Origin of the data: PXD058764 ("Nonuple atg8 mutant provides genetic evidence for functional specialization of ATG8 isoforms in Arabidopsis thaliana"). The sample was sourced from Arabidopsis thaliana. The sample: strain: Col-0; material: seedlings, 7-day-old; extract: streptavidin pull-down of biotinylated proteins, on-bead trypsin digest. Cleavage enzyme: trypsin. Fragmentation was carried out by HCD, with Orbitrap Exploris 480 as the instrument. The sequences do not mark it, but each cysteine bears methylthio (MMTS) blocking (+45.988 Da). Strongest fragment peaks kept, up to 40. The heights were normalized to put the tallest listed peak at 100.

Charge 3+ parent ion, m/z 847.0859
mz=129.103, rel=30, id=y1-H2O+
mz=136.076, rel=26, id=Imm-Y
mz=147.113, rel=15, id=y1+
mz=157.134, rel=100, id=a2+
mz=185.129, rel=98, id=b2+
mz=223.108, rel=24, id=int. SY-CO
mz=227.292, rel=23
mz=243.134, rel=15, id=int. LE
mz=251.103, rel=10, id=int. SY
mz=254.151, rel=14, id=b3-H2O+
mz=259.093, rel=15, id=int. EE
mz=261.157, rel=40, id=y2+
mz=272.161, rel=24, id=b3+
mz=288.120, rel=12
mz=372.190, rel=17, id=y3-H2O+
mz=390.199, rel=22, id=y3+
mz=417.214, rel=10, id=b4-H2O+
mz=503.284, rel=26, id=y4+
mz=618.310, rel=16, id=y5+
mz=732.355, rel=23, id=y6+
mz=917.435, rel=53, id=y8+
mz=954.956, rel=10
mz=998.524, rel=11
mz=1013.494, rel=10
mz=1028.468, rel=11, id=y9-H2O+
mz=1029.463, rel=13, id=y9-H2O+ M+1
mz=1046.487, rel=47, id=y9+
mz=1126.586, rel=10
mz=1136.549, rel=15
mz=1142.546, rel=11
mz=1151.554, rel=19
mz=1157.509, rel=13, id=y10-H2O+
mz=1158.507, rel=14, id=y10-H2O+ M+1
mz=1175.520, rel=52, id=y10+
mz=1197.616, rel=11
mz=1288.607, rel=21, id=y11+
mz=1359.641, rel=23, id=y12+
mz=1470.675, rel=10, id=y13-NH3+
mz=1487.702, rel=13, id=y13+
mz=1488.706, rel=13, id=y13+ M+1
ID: LASYLDK[Hex]VQALEEANNDLENK
Estimated confidence: fairly high
Modified residues: a hexose on K7 | Mass error: +0.9 ppm | Intensity explained: 86% | Bond coverage: 14 of 20 | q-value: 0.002 | Protein: Keratin, type I cytoskeletal 9 (KRT9, P35527) | Residues: 164-184 | Organism: Homo sapiens | Measured neutral mass: 2538.236 Da | Order taken from the database: L1-A2, Y4-V8, A14-N15